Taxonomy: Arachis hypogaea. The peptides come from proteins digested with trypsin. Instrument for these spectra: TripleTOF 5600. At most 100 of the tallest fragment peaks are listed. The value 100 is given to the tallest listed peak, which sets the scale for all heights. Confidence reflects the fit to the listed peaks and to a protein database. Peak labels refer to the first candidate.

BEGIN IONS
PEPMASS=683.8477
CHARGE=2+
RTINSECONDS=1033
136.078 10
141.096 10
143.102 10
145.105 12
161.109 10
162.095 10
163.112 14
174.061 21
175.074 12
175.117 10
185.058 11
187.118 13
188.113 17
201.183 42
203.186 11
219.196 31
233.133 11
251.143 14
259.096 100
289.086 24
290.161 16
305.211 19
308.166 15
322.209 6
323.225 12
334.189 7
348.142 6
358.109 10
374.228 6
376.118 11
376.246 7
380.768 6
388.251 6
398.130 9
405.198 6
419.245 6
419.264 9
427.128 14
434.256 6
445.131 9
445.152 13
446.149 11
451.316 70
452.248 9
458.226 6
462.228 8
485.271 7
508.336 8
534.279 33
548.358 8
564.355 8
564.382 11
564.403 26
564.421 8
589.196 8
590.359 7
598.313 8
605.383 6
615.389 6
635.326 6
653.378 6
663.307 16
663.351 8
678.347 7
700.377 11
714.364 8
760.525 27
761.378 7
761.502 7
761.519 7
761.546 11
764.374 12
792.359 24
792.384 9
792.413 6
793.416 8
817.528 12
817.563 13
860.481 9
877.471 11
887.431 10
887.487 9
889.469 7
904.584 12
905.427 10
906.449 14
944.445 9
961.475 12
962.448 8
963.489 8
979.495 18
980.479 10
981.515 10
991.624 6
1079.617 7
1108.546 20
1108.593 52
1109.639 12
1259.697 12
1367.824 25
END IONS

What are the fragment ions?
b1 at 174.06, b2 at 289.09, intact tag at 305.21, b3-18 at 358.11, b3 at 376.12, b4-18 at 445.13, y1 at 451.32, y2 at 564.40, b6-18 at 589.20, y4 at 760.53, y6 at 904.58, y7 at 991.62

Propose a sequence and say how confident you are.
1. [+42.0106]-MDSSSGPVLK[+304.2054] | 99%

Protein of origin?
Sucrose synthase (Ahy_B05g075716, A0A444Z1T8), residues 1 to 10.

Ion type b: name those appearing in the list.
b1, b2 and b3.